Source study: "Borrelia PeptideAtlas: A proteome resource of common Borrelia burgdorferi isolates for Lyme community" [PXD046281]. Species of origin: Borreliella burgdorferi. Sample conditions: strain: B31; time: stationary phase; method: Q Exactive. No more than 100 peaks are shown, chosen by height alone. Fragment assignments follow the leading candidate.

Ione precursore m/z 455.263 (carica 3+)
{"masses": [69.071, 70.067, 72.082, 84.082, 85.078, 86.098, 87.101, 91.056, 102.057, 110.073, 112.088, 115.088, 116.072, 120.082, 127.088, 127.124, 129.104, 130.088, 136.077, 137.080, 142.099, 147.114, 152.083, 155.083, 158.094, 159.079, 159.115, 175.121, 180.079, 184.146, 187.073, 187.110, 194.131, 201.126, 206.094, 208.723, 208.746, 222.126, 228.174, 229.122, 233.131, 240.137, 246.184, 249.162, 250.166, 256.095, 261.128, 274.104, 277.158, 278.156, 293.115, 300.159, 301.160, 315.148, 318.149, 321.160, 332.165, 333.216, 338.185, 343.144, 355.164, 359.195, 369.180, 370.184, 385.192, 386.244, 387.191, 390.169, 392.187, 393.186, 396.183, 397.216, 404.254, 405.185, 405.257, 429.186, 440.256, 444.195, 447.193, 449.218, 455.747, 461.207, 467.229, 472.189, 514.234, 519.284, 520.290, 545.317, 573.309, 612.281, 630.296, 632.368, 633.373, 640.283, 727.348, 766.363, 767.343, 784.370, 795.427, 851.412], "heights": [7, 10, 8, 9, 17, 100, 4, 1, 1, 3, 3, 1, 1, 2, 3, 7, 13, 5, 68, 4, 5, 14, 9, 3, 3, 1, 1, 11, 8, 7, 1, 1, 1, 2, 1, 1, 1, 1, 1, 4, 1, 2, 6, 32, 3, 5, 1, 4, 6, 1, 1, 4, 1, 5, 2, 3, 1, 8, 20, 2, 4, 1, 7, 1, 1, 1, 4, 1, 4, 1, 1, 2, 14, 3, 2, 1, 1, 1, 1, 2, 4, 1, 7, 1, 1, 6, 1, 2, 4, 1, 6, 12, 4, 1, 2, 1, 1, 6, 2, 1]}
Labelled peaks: no assignments
Interpretation: unknown
Neutral mass: 1362.767 Da